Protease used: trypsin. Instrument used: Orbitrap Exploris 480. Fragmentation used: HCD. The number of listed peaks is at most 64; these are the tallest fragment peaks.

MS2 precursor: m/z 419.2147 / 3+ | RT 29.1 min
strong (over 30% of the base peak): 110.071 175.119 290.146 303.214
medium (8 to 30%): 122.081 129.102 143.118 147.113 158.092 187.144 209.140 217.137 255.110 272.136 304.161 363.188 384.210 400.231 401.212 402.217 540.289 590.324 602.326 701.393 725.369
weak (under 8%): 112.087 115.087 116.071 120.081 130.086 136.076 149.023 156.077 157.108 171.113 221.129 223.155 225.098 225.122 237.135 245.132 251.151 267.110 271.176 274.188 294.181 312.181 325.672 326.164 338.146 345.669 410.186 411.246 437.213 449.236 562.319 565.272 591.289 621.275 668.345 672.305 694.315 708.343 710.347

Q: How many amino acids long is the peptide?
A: Residue count: 10.

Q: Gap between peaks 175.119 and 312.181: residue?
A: A difference of 137.062 is observed; it matches histidine (H), residue mass 137.059.

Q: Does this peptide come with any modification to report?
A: None to report.

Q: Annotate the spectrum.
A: 175.119 -> y1; 110.071 -> H immonium; 401.212 -> y6-H2O 2+; 158.092 -> y1-NH3; 449.236 -> y3; 112.087 -> R-NH3 immonium; 437.213 -> b4; 312.181 -> y2; 267.110 -> b2; 225.122 -> y3 2+; 562.319 -> y4; 157.108 -> y1-H2O; 694.315 -> b6; 565.272 -> b5; 338.146 -> b3

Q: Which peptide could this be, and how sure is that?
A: HEAVQELHHR (0.99)